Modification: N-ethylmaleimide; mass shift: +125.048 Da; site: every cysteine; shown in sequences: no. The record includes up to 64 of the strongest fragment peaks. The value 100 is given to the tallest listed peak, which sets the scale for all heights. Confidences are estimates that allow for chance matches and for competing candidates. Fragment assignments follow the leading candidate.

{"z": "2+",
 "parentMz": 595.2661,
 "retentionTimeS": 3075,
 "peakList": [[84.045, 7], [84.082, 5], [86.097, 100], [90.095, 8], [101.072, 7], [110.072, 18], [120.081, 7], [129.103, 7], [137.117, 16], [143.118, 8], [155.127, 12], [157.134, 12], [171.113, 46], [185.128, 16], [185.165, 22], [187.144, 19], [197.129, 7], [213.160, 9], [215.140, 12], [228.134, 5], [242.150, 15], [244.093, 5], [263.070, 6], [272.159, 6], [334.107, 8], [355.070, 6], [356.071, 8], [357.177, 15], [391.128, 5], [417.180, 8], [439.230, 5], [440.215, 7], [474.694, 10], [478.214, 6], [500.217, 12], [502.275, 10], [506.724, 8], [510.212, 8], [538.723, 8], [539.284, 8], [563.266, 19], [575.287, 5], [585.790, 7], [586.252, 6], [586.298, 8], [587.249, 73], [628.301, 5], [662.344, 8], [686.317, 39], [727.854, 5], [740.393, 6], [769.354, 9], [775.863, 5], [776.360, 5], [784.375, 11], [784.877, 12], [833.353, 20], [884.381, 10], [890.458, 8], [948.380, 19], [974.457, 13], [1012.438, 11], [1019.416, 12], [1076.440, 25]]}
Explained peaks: {"185.13": "y_1 +R(+10.01)", "272.16": "y_2 +S", "500.22": "y_3 +C", "587.25": "y_4 +S", "686.32": "y_5 +V", "833.35": "y_6 +M(+15.99)", "417.18": "y_6^2+", "948.38": "y_7 +D", "474.69": "y_7^2+", "1019.42": "y_8 +A", "510.21": "y_8^2+", "1076.44": "y_9 +G", "538.72": "y_9^2+", "171.11": "b_2 +LG", "242.15": "b_3 +A", "357.18": "b_4 +D", "769.35": "y_6-64", "884.38": "y_7-64", "478.21": "y_8-64^2+", "1012.44": "y_9-64", "506.72": "y_9-64^2+", "440.22": "b_5-64", "539.28": "b_6-64", "143.12": "a_2", "563.27": "prec-64^2+", "244.09": "internal GAD", "263.07": "internal DM(+15.99)", "334.11": "internal ADM(+15.99)", "391.13": "internal GADM(+15.99)", "86.10": "immonium L/I"}
Best hit: LGADM(+15.99)VSCSR(+10.01)
ID confidence: 0.99
PTMs: oxidation on M5 and a heavy SILAC label on R10 | Mass error: +2.8 ppm | Explained intensity: 64% | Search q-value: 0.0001 | Source protein: GH11341p (Rpn5, Q9V3Z4) | Position in protein: 56-65 | Observed mass: 1188.518 Da

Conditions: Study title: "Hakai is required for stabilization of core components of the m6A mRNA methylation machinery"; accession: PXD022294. Sample origin: Drosophila melanogaster. Sample details: strain: S2R+; material: cells; silac mix: Hakai knockdown (heavy) vs lacZ control knockdown (light), forward. Digest: trypsin. Fragmentation by HCD; spectra measured on Q Exactive Plus.